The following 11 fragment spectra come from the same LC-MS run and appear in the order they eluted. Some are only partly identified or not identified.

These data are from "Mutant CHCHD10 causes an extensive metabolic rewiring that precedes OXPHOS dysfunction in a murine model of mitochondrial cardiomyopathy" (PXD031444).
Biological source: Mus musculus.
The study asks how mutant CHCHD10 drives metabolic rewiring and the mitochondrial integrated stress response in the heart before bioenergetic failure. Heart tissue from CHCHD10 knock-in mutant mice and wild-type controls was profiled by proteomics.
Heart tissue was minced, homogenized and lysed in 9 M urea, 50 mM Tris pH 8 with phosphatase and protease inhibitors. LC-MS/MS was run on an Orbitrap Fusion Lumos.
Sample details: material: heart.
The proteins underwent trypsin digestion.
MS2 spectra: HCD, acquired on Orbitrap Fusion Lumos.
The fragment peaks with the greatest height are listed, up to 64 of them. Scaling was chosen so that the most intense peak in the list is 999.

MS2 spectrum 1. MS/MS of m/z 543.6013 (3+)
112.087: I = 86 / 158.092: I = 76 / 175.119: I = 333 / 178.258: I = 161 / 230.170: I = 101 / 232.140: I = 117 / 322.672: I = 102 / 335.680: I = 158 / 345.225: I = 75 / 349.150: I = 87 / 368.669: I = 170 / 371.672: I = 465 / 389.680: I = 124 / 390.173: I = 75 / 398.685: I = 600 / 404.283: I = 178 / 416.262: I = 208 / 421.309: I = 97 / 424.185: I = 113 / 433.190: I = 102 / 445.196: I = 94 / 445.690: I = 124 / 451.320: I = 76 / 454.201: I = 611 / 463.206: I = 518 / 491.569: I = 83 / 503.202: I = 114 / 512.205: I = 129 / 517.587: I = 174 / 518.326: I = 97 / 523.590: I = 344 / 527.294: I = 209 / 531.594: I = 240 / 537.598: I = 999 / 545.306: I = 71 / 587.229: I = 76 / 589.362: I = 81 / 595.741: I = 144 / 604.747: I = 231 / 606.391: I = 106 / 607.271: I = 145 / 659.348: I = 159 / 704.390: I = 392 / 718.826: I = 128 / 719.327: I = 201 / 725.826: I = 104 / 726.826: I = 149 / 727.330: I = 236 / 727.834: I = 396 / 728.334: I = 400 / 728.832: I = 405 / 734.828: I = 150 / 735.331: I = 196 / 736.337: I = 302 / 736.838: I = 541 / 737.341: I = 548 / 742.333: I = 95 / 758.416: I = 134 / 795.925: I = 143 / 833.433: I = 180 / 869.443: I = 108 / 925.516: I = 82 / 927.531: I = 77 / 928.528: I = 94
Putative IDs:
* [TMTpro]-VNADEVGGEALGR, carrying a calcium ion in place of two protons (+37.947 Da) at an undetermined site | 0.90
Fragment annotation: [(537.598, "precursor-H2O³⁺"), (454.201, "y9-H2O²⁺"), (463.206, "y9²⁺"), (704.390, "b4"), (175.119, "y1"), (604.747, "y12-NH3²⁺"), (527.294, "y5-H2O"), (416.262, "y4"), (404.283, "b1"), (659.348, "y7"), (758.416, "y8"), (512.205, "y10-NH3²⁺"), (232.140, "y2"), (518.326, "b2"), (112.087, "imm(R-NH3)"), (589.362, "b3"), (158.092, "y1-NH3"), (345.225, "y3"), (545.306, "y5")]

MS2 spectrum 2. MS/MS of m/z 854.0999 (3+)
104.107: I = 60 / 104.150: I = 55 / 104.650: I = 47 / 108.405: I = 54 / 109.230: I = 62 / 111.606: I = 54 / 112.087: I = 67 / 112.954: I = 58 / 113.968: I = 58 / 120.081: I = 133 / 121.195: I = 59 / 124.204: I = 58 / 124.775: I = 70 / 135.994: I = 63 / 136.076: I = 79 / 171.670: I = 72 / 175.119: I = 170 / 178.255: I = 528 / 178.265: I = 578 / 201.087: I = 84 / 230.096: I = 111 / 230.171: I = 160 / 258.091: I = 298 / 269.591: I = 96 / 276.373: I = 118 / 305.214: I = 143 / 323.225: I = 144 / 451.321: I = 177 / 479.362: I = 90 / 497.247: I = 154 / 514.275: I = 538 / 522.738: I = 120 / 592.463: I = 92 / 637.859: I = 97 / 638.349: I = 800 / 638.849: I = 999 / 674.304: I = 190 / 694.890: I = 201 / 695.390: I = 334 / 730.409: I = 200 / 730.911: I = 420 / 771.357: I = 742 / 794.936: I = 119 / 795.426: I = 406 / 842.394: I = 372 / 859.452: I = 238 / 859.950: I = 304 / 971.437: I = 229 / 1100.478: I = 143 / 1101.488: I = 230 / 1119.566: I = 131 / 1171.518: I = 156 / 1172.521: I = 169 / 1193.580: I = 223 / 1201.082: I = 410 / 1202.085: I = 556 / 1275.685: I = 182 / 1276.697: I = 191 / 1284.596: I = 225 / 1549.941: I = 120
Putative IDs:
* [TMTpro]-IRESIQEDLAEEAPC[Carbamidomethyl]PQGGR as its M+1 isotope | 0.90
Fragment annotation: [(638.849, "b8²⁺ 13C"), (638.349, "b8²⁺"), (771.357, "y7"), (514.275, "y5"), (730.911, "b10²⁺ 13C"), (842.394, "y8"), (695.390, "b9²⁺ 13C"), (859.950, "b12²⁺ 13C"), (859.452, "b12²⁺"), (1101.488, "y10 13C"), (971.437, "y9"), (1284.596, "y12"), (694.890, "b9²⁺"), (730.409, "b10²⁺"), (1276.697, "b8 13C"), (674.304, "y6"), (1275.685, "b8"), (175.119, "y1"), (1172.521, "y11 13C"), (1171.518, "y11"), (497.247, "y5-NH3"), (1100.478, "y10"), (305.214, "cleaved tag"), (794.936, "b11²⁺"), (112.087, "imm(R-NH3)")]

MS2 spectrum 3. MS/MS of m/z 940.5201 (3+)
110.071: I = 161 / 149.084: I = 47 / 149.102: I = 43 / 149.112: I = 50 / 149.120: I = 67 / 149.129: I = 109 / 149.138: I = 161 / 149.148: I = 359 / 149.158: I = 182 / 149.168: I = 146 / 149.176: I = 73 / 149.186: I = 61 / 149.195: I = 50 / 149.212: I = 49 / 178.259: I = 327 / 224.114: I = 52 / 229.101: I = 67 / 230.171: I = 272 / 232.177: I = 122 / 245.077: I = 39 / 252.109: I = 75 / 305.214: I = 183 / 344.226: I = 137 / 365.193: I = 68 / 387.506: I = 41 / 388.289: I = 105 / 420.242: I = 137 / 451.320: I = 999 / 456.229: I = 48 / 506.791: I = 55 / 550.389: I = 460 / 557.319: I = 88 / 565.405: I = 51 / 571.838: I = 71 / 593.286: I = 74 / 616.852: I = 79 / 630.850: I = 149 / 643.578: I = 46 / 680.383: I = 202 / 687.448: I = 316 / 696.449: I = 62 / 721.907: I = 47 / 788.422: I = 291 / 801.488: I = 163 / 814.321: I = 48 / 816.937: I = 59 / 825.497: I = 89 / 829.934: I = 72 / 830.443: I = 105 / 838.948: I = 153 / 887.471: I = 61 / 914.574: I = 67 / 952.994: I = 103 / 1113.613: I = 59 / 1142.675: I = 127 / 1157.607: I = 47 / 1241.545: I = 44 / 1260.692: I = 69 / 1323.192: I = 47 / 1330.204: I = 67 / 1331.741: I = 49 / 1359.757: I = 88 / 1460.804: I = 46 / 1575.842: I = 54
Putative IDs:
* [TMTpro]-DK[TMTpro]C[Carbamidomethyl]TFVTDTPMLNHVK[TMTpro] as its M+1 isotope | 0.99
Fragment annotation: [(451.320, "y1"), (550.389, "y2"), (687.448, "y3"), (788.422, "b8²⁺"), (680.383, "b6²⁺"), (305.214, "cleaved tag"), (801.488, "y4"), (110.071, "imm(H)"), (838.948, "b9²⁺"), (630.850, "b5²⁺"), (420.242, "b1"), (344.226, "y3²⁺"), (1142.675, "y7"), (952.994, "b11²⁺"), (1359.757, "b6"), (557.319, "b4²⁺"), (252.109, "int NH"), (593.286, "int PMLNH"), (829.934, "b9-H2O²⁺"), (571.838, "y7²⁺"), (1260.692, "b5"), (365.193, "int LNH"), (914.574, "y5"), (229.101, "int PM"), (887.471, "b10²⁺"), (1113.613, "b4"), (506.791, "b3²⁺"), (1575.842, "b8"), (224.114, "int NH-CO"), (456.229, "int PMLN"), (721.907, "b7-H2O²⁺"), (1460.804, "b7")]

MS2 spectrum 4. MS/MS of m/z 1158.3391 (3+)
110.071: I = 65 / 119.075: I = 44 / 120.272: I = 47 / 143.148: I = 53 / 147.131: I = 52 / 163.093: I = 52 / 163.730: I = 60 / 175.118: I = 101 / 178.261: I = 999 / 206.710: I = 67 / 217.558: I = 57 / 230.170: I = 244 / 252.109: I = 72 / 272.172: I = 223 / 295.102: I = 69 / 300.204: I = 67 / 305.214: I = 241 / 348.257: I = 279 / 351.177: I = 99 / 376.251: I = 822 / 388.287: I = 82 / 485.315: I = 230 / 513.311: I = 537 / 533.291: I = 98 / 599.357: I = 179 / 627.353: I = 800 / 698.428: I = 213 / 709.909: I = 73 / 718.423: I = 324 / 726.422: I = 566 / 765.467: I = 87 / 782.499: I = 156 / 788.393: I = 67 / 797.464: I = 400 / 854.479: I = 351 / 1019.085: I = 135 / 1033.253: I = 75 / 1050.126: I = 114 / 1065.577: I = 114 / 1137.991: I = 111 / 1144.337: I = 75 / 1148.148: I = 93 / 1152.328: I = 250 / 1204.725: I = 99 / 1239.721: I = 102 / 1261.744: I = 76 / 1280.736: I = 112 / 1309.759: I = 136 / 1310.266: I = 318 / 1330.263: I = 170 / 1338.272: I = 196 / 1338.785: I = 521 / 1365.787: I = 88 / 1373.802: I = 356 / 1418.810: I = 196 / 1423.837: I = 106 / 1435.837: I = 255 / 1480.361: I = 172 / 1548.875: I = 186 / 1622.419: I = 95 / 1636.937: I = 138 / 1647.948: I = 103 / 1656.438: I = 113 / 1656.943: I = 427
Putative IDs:
* [TMTpro]-AHNVAGPGGPIVTK[TMTpro]EPVTVQEILQRPR as its M+1 isotope | 0.99
Fragment annotation: [(376.251, "b1"), (627.353, "b3"), (726.422, "b4"), (513.311, "b2"), (1338.785, "y11"), (797.464, "b5"), (1373.802, "y23²⁺"), (854.479, "b6"), (718.423, "y12²⁺"), (1310.266, "y21²⁺ 13C"), (348.257, "a1"), (1435.837, "y12"), (1152.328, "precursor-NH3³⁺"), (305.214, "cleaved tag"), (485.315, "a2"), (272.172, "y2"), (698.428, "a4"), (1338.272, "y22²⁺"), (1418.810, "y12-NH3"), (1548.875, "y26²⁺"), (599.357, "a3"), (1480.361, "y25²⁺"), (782.499, "y6"), (1309.759, "y21²⁺"), (1019.085, "b15²⁺"), (1065.577, "b9"), (1239.721, "y10"), (175.118, "y1"), (351.177, "int HNV"), (533.291, "b9²⁺"), (765.467, "y6-NH3"), (709.909, "y12-NH3²⁺"), (252.109, "int HN"), (110.071, "imm(H)")]

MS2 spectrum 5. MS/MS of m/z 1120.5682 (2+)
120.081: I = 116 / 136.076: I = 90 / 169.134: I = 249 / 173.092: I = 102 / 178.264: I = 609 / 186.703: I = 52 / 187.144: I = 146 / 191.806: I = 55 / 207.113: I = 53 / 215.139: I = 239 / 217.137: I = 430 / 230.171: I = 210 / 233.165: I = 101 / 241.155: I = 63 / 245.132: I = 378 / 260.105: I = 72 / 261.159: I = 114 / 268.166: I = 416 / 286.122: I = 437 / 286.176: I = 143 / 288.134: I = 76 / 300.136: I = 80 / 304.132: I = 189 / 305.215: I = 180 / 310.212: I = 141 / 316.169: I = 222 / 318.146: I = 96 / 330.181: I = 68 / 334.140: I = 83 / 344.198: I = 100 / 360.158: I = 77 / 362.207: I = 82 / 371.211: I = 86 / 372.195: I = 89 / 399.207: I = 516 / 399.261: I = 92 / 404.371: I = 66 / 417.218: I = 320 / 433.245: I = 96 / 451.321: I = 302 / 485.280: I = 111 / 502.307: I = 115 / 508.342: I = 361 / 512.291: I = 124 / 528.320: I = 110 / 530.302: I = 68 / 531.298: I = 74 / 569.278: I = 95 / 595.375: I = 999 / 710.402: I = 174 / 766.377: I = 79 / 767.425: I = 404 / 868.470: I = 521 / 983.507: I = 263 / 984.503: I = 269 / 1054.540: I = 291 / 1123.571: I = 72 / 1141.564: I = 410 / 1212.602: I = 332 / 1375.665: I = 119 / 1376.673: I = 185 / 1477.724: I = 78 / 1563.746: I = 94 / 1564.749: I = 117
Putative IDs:
* LMATLFSTYASADTGDSGK[TMTpro] | 0.90
Fragment annotation: [(595.375, "y3"), (868.470, "y6"), (399.207, "b4-H2O"), (286.122, "int MAT-H2O"), (217.137, "a2"), (268.166, "int ATL-H2O"), (1141.564, "y9"), (767.425, "y5"), (245.132, "b2"), (508.342, "y2"), (1212.602, "y10"), (417.218, "b4"), (451.321, "y1"), (1054.540, "y8"), (984.503, "y7 13C"), (983.507, "y7"), (215.139, "int TL"), (316.169, "b3"), (304.132, "int MAT"), (1376.673, "y11 13C"), (305.215, "cleaved tag"), (710.402, "y4"), (187.144, "int TL-CO"), (286.176, "int ATL"), (512.291, "b5-H2O"), (1375.665, "y11"), (1564.749, "y13 13C"), (120.081, "imm(F)"), (502.307, "a5"), (261.159, "int LF"), (173.092, "int AT"), (233.165, "int LF-CO"), (344.198, "int TLF-H2O"), (433.245, "int ATLF"), (1563.746, "y13"), (136.076, "imm(Y)"), (362.207, "int TLF"), (530.302, "b5")]

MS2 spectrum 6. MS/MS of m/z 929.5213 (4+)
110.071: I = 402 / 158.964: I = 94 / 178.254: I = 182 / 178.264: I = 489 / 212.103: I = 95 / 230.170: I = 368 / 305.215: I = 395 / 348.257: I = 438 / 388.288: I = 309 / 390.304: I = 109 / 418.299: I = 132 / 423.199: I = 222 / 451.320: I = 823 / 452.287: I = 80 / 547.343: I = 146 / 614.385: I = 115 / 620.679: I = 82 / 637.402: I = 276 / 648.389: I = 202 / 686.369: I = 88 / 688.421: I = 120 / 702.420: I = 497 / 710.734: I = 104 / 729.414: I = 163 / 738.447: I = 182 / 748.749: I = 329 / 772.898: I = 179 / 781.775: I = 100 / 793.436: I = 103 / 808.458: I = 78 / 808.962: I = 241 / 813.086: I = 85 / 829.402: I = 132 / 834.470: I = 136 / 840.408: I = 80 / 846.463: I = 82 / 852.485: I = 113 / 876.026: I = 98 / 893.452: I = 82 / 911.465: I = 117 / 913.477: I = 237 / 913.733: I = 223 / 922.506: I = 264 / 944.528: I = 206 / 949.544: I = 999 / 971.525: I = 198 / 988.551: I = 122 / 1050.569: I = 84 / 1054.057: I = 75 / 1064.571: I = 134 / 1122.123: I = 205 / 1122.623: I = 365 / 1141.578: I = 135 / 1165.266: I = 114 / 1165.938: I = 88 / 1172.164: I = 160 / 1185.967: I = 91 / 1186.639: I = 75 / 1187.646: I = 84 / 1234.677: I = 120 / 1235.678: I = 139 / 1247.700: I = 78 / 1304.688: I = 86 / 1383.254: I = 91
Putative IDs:
* [TMTpro]-IETWHK[TMTpro]PDLGTLENVHGLDPNTWK[TMTpro] as its M+2 isotope | 0.85
* [TMTpro]-IETWHK[TMTpro]PDLGTLEN[Deamidated]VHGLDPNTWK[TMTpro] as its M+1 isotope | 0.05
Fragment annotation (best match): [(949.544, "y5"), (451.320, "y1"), (702.420, "b6²⁺"), (110.071, "imm(H)"), (305.215, "cleaved tag"), (1122.623, "b14²⁺ 13C"), (637.402, "y2"), (808.962, "b8²⁺ 13C"), (423.199, "int HGLD"), (1122.123, "b14²⁺"), (648.389, "b3"), (971.525, "b5"), (738.447, "y3"), (547.343, "b2"), (1235.678, "y8 13C"), (834.470, "b4"), (1064.571, "y6"), (418.299, "b1"), (1234.677, "y8"), (852.485, "y4"), (390.304, "a1"), (686.369, "y9²⁺"), (808.458, "b8²⁺")]

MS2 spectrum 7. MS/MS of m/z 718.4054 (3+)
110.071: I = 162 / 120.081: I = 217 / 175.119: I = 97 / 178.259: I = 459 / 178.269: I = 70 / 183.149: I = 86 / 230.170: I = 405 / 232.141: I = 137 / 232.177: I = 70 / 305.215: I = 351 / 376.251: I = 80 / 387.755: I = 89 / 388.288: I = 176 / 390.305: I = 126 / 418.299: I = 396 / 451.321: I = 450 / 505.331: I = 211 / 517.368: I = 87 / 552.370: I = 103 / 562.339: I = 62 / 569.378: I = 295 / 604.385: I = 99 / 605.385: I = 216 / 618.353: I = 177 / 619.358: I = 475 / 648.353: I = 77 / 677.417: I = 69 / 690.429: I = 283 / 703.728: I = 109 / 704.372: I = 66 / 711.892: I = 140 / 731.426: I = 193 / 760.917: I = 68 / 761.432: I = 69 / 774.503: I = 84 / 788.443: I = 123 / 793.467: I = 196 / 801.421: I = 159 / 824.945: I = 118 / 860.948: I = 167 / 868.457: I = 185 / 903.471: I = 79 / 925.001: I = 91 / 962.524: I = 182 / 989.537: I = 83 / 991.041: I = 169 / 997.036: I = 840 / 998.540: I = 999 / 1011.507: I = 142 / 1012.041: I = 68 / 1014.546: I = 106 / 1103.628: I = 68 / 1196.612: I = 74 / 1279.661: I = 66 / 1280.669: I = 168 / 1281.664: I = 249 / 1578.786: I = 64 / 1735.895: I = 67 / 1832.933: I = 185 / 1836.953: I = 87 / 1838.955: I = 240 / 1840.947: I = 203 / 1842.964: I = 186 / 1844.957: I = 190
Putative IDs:
* [TMTpro]-LSPELLTTGSFETK[TMTpro] with a sodium ion in place of a proton (+21.982 Da) (unlocalised) | 0.40
Fragment annotation: [(451.321, "y1"), (418.299, "b1"), (305.215, "cleaved tag"), (120.081, "imm(F)"), (505.331, "b2"), (731.426, "b4"), (868.457, "y13²⁺"), (711.892, "y10²⁺"), (390.305, "a1"), (824.945, "y12²⁺"), (552.370, "y2"), (1196.612, "y8"), (1735.895, "y13")]

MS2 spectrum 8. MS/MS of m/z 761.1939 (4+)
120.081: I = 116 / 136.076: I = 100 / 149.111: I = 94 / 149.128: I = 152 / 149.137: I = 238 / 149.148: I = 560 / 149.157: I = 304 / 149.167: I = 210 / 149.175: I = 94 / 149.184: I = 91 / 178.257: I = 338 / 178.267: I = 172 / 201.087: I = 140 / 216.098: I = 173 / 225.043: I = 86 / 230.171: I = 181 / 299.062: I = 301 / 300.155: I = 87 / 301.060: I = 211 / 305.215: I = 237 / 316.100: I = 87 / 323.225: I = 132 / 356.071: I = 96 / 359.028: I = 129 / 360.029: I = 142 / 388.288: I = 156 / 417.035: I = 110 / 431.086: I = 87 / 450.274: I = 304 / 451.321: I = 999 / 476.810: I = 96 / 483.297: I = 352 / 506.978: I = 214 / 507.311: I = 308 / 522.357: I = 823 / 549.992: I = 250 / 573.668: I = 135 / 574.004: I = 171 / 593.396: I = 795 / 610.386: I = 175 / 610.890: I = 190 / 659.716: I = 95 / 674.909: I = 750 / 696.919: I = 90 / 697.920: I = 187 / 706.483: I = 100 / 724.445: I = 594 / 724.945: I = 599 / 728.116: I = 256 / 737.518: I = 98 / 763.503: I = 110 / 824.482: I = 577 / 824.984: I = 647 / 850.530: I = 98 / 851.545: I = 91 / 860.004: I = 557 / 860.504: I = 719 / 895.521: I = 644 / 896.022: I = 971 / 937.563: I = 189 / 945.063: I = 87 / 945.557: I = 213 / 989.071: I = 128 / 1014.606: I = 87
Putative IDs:
* [TMTpro]-K[TMTpro]SQGPLEVAEAAVSQSSGLAAK[TMTpro] as its M+1 isotope | 0.99
Fragment annotation: [(451.321, "y1"), (896.022, "b12²⁺ 13C"), (522.357, "y2"), (593.396, "y3"), (674.909, "b7²⁺"), (860.504, "b11²⁺ 13C"), (824.984, "b10²⁺ 13C"), (895.521, "b12²⁺"), (724.945, "b8²⁺ 13C"), (724.445, "b8²⁺"), (824.482, "b10²⁺"), (860.004, "b11²⁺"), (305.215, "cleaved tag"), (945.557, "b13²⁺ 13C"), (610.890, "b6²⁺ 13C"), (937.563, "y7"), (610.386, "b6²⁺"), (763.503, "y5"), (706.483, "y4"), (737.518, "b1"), (850.530, "y6"), (476.810, "b3²⁺"), (945.063, "b13²⁺"), (300.155, "int EVA")]

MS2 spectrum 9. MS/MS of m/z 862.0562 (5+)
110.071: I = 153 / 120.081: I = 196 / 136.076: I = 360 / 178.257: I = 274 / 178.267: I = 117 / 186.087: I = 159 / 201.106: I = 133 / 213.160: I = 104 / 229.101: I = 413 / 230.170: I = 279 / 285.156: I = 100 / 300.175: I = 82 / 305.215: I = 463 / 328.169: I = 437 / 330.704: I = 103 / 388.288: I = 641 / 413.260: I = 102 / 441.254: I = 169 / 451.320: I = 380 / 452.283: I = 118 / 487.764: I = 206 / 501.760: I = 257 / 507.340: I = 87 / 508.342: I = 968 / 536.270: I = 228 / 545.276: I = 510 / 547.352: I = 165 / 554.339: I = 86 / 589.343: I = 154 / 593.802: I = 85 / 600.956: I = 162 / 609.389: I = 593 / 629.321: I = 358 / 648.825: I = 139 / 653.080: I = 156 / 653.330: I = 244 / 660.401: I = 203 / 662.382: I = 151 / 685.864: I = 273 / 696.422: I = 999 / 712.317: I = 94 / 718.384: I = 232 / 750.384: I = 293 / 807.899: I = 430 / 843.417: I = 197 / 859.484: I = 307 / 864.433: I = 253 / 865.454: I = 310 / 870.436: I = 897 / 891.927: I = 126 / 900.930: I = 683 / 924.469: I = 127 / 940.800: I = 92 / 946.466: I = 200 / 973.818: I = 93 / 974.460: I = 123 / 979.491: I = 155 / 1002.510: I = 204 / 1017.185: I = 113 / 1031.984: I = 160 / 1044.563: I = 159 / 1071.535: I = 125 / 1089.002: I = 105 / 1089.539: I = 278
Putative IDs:
* [TMTpro]-FHEFHSPALEDADFDNK[TMTpro]PMVLLVGQYSTGK[TMTpro] as its M+1 isotope | 0.95
Fragment annotation: [(696.422, "y4"), (508.342, "y2"), (870.436, "b17³⁺"), (900.930, "b13²⁺"), (609.389, "y3"), (545.276, "b6²⁺"), (305.215, "cleaved tag"), (328.169, "int PMV"), (807.899, "b11²⁺"), (229.101, "int PM"), (451.320, "y1"), (136.076, "imm(Y)"), (629.321, "b8²⁺"), (865.454, "b4"), (859.484, "y5"), (750.384, "b10²⁺"), (1089.539, "b6"), (685.864, "b9²⁺"), (501.760, "b5²⁺"), (718.384, "b3"), (536.270, "b6-H2O²⁺"), (1002.510, "b5"), (946.466, "b19³⁺"), (843.417, "b12²⁺"), (120.081, "imm(F)"), (441.254, "int PMVL"), (547.352, "int NK[TMTpro]"), (600.956, "b13³⁺"), (1031.984, "b15²⁺"), (1044.563, "y7"), (186.087, "int GQ"), (979.491, "b20³⁺"), (589.343, "b2"), (110.071, "imm(H)"), (662.382, "int DNK[TMTpro]"), (201.106, "int PM-CO"), (891.927, "b13-H2O²⁺"), (1071.535, "b6-H2O"), (974.460, "b14²⁺"), (452.283, "b1"), (1017.185, "b21³⁺"), (1089.002, "b16²⁺"), (213.160, "int VL"), (285.156, "int VGQ"), (554.339, "int PMVLL"), (593.802, "b7²⁺")]

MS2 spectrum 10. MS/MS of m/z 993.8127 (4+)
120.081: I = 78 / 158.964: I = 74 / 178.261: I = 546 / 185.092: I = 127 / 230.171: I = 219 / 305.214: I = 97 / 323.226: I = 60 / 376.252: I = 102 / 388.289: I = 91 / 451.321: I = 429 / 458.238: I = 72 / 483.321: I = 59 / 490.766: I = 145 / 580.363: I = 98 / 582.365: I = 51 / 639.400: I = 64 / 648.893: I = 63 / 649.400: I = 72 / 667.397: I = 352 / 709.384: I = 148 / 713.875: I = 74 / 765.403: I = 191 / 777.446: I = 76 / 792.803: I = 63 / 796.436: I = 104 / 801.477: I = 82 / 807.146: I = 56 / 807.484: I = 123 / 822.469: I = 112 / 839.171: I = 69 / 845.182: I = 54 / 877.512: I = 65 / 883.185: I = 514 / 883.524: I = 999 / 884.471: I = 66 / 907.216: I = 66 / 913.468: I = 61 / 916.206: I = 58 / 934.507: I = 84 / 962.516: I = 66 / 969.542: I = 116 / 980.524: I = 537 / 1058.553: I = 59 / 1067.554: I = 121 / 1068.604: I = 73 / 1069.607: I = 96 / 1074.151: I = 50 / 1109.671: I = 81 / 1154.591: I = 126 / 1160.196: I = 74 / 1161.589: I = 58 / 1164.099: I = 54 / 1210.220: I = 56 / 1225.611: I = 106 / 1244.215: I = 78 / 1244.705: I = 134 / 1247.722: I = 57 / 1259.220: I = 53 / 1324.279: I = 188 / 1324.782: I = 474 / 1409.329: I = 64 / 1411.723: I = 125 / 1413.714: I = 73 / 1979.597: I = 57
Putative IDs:
* [TMTpro]-K[TMTpro]VEMSIQEIRPILATTLDVASSPSESEK[TMTpro] as its M+1 isotope | 0.99
Fragment annotation: [(883.524, "b18³⁺ 13C"), (980.524, "y6"), (883.185, "b18³⁺"), (1324.782, "b18²⁺ 13C"), (451.321, "y1"), (667.397, "y3"), (1324.279, "b18²⁺"), (490.766, "y6²⁺"), (1154.591, "y8"), (807.484, "b16³⁺ 13C"), (1067.554, "y7"), (1225.611, "y9"), (796.436, "y4"), (580.363, "y2"), (305.214, "cleaved tag"), (777.446, "b8²⁺"), (649.400, "b6²⁺ 13C"), (962.516, "y6-H2O"), (1409.329, "b20²⁺"), (648.893, "b6²⁺"), (913.468, "y15²⁺"), (483.321, "b3²⁺"), (916.206, "b19³⁺"), (807.146, "b16³⁺"), (1210.220, "b16²⁺")]

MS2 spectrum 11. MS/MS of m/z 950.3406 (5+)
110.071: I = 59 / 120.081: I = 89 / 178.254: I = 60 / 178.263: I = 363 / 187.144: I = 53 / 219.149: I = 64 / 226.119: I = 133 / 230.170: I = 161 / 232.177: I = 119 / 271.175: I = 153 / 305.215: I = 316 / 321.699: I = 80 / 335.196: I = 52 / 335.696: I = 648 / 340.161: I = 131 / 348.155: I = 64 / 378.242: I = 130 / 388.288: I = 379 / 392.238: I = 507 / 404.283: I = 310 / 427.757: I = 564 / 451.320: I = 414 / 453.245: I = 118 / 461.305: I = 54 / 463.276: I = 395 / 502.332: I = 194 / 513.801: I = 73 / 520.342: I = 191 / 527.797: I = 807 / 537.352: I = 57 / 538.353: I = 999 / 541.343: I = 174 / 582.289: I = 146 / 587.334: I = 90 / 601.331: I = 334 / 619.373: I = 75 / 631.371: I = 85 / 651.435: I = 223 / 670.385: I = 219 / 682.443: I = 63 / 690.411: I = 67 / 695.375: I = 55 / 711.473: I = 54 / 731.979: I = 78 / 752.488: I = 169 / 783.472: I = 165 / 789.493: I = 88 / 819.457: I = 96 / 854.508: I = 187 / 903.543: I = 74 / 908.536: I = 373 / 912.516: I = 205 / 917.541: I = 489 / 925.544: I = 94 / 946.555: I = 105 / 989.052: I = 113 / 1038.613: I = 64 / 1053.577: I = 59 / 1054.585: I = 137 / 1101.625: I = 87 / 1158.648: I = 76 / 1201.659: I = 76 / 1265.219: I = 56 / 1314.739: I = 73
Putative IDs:
* [TMTpro]-VHELAAEFISK[TMTpro]PQNLEILEGEK[TMTpro]AEFVC[Carbamidomethyl]TISK[TMTpro] as its M+1 isotope | 0.85
* [TMTpro]-VHELAAEFISK[TMTpro]PQN[Deamidated]LEILEGEK[TMTpro]AEFVC[Carbamidomethyl]TISK[TMTpro] | 0.10
Fragment annotation (best match): [(538.353, "y2"), (527.797, "b7²⁺"), (335.696, "b3²⁺"), (427.757, "b5²⁺"), (392.238, "b4²⁺"), (917.541, "b11²⁺"), (451.320, "y1"), (463.276, "b6²⁺"), (908.536, "b11-H2O²⁺"), (601.331, "b8²⁺"), (305.215, "cleaved tag"), (404.283, "b1"), (651.435, "y3"), (670.385, "b3"), (912.516, "y5"), (520.342, "y2-H2O"), (854.508, "b5"), (541.343, "b2"), (752.488, "y4"), (783.472, "b4"), (271.175, "b2²⁺"), (582.289, "int PQNLE"), (1054.585, "b7"), (226.119, "int PQ"), (340.161, "int PQN"), (453.245, "int PQNL"), (989.052, "y12²⁺"), (925.544, "b6"), (120.081, "imm(F)"), (1158.648, "y7"), (1201.659, "b8"), (619.373, "int GEK[TMTpro]"), (1314.739, "b9"), (690.411, "int GEK[TMTpro]A"), (348.155, "int AEF"), (1053.577, "y13²⁺"), (110.071, "imm(H)"), (695.375, "int PQNLEI")]